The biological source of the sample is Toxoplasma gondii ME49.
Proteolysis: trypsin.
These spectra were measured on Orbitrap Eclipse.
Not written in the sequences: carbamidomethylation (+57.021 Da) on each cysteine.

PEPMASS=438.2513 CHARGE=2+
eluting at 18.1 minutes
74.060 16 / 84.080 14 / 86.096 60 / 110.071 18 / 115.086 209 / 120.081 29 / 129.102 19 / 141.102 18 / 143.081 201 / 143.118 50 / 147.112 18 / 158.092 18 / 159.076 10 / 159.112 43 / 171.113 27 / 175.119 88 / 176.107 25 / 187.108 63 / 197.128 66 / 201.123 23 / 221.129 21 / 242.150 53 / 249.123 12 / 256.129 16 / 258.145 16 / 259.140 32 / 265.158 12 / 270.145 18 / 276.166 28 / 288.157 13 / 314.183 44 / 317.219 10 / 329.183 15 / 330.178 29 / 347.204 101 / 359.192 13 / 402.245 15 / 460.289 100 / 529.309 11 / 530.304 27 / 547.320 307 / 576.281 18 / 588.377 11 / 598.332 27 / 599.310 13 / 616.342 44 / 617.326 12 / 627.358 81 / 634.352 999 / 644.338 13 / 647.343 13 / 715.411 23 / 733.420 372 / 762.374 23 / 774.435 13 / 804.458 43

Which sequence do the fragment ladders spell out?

Converting the precursor at m/z 438.2513 (2+) to neutral mass gives 874.488 Da.

y-ion series, C-terminus onward, starting at 19.018 (water plus a proton):
y1 175.119: +156.101 = R
y2 276.166: +101.047 = T
y3 347.204: +71.038 = A
y4 460.289: +113.085 = L/I
y5 547.320: +87.031 = S
y6 634.352: +87.032 = S
y7 733.420: +99.068 = V
y8 804.458: +71.038 = A
MH+ exceeds the last y ion by 71.04, corresponding to A

b ladder, starting at 1.007 for a proton, read from the N-terminus:
b2 143.081: +142.074 = possibly A + A
b3 242.150: +99.069 = V
b4 329.183: +87.033 = S

It matches AAVSSLATR, which is 874.487 Da by calculation. These steps cannot tell L from I.

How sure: 99%
Marked peaks: T immonium at 74.060; L/I immonium at 86.096; a2 at 115.086; b2 at 143.081; int AV-CO at 143.118; y1-NH3 at 158.092; int VS-CO at 159.112; int AV at 171.113; y1 at 175.119; int VS at 187.108; int SL at 201.123; b3 at 242.150; int AVS at 258.145; y2-NH3 at 259.140; y5-H2O++ at 265.158; int SSL-H2O at 270.145; y2 at 276.166; int SSL at 288.157; b4 at 329.183; y3-NH3 at 330.178; y3 at 347.204; int SSLA at 359.192; y4 at 460.289; y5-H2O at 529.309; y5 at 547.320; y6-H2O at 616.342; y6-NH3 at 617.326; y6 at 634.352; y7-H2O at 715.411; y7 at 733.420; y8 at 804.458